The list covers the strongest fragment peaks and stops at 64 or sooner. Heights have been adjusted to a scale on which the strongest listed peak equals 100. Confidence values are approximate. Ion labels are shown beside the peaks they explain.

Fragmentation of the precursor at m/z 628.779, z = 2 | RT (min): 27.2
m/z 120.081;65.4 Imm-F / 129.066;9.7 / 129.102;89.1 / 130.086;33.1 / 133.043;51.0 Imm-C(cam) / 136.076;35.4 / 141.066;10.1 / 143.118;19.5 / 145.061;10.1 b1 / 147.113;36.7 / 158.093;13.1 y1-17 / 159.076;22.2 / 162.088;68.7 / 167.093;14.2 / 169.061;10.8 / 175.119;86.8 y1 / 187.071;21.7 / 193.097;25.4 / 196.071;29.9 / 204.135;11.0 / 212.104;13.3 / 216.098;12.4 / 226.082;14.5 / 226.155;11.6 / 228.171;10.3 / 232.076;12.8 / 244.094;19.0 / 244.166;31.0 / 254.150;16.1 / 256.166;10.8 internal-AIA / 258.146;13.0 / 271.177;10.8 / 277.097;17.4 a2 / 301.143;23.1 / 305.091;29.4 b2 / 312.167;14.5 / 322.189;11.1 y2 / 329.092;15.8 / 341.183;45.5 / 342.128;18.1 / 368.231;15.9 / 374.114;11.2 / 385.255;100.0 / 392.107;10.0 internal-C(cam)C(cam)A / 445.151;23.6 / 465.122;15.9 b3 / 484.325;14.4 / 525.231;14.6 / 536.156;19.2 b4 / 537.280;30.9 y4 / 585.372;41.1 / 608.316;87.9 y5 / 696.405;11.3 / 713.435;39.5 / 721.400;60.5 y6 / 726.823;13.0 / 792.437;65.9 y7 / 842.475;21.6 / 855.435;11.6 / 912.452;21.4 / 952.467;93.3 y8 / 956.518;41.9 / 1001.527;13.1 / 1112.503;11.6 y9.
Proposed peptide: (cam)-SC(cam)C(cam)AIASQFR
Probability: 90%
Mods: carbamidomethylation on the N-terminus, carbamidomethylation on C2 and carbamidomethylation on C3
Molecular formula: C50H81N17O17S2
Monoisotopic mass: 1255.5438 Da
Explained intensity: 38%
Bonds covered: 8 of 9
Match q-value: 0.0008
Neutral mass: 1255.543 Da
Order not fixed by the main ion series: S7-Q8

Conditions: Protein cleavage by trypsin. Acquired on Q Exactive HF with HCD.